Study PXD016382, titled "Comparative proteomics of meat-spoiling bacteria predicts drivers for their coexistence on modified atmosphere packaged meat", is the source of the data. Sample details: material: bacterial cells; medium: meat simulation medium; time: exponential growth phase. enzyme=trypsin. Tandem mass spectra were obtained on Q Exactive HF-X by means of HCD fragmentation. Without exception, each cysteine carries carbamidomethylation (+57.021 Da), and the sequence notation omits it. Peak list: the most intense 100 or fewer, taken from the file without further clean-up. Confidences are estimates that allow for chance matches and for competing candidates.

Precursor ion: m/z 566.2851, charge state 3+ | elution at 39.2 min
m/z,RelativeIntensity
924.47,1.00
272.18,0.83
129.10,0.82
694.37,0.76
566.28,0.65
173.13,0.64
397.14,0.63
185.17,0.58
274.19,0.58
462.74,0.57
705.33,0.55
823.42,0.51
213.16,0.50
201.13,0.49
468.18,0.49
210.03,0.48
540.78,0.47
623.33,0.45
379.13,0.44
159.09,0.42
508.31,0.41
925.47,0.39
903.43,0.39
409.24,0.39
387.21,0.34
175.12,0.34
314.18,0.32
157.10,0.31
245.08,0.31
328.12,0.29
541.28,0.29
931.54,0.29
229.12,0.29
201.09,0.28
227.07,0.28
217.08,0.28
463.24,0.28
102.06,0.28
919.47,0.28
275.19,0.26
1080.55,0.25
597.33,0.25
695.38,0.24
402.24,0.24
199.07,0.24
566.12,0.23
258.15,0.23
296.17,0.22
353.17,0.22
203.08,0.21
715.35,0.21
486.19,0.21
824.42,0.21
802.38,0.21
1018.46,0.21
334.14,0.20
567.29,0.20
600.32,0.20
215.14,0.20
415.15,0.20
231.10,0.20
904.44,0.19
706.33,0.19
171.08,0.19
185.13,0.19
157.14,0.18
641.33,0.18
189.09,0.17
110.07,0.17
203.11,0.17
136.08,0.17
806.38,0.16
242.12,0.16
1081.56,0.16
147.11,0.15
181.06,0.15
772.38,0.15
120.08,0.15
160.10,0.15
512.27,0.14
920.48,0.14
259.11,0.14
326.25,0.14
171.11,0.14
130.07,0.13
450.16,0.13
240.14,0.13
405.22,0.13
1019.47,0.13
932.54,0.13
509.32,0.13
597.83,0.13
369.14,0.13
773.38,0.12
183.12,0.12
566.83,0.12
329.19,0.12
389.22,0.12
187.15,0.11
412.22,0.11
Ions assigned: y(1) +R 175.12; y(2) +P 272.18; y(3) +H 409.24; y(4) +V 508.31; y(5) +D 623.33; y(6) +A 694.37; y(7) +E 823.42; y(7)²⁺ 412.22; y(8) +T 924.47; y(8)²⁺ 462.74; y(9)²⁺ +V 512.27; y(10) +G 1080.55; y(10)²⁺ 540.78; y(11)²⁺ +L 597.33; b(2) +ED 245.08; b(2)-H2O 227.07; b(3)-H2O 328.12; b(4)-H2O 415.15; b(5)-H2O 486.19; a(1) 102.06; a(2) 217.08; parent³⁺ 566.28; int(GVT-H2O) 240.14; int(GVT) 258.15; int(SALG) 329.19; immonium H 110.07; y(8)²⁺ M+1 463.24; y(10)²⁺ M+1 541.28; y(11)²⁺ M+1 597.83; y(6) M+1 695.38; y(7) M+1 824.42; y(8) M+1 925.47; y(10) M+1 1081.56
Possible peptides:
  EDTSALGVTEADVHPR - very strong, 99%
Modifications: none
Calculated mass: 1695.8064 Da
Share of listed intensity explained: 40%
Bonds covered: 12 of 15
Species: Brochothrix thermosphacta
Measured neutral mass: 1695.833 Da
Stretches of unproven order: E1-D2, T3-A5